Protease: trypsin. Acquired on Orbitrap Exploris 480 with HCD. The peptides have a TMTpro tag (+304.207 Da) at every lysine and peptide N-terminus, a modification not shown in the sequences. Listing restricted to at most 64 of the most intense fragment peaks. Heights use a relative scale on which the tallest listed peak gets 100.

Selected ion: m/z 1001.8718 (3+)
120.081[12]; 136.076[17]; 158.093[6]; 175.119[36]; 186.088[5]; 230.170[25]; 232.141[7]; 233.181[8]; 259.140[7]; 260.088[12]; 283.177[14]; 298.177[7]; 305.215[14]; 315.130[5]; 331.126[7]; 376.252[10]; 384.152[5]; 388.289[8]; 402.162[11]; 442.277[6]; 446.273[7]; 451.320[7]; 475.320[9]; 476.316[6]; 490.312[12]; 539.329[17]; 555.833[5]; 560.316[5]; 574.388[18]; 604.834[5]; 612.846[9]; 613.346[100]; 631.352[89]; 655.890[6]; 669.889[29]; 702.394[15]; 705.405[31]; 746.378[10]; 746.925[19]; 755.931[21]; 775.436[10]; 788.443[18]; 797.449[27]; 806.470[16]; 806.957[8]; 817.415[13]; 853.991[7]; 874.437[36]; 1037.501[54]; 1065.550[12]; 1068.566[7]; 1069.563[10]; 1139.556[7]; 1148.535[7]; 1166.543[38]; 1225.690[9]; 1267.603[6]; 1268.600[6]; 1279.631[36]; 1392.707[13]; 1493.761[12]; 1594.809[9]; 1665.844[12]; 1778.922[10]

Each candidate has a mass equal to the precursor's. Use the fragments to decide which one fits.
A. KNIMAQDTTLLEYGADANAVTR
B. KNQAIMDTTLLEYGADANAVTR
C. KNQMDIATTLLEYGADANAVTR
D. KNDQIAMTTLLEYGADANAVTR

C (KNQMDIATTLLEYGADANAVTR). b and y ions that find a matching peak: 16 for A, 17 for B, 22 for C and 16 for D.

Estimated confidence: confident
Ions assigned:
m/z 175.119: y1
m/z 446.273: y4
m/z 560.316: y5
m/z 631.352: y6
m/z 746.378: y7
m/z 817.415: y8
m/z 874.437: y9
m/z 1037.501: y10
m/z 1166.543: y11
m/z 1279.631: y12
m/z 1392.707: y13
m/z 1493.761: y14
m/z 1594.809: y15
m/z 1665.844: y16
m/z 1778.922: y17
m/z 490.312: b3^2
m/z 555.833: b4^2
m/z 1225.690: b5
m/z 613.346: b5^2
m/z 669.889: b6^2
m/z 705.405: b7^2
m/z 755.931: b8^2
m/z 158.093: y1-17
m/z 259.140: y2-17
m/z 1148.535: y11-18
m/z 604.834: b5-17^2
m/z 746.925: b8-18^2
m/z 797.449: b9-18^2
m/z 853.991: b10-18^2
m/z 186.088: internal-AN
m/z 315.130: internal-GADA
m/z 136.076: Imm-Y
m/z 305.215: intact tag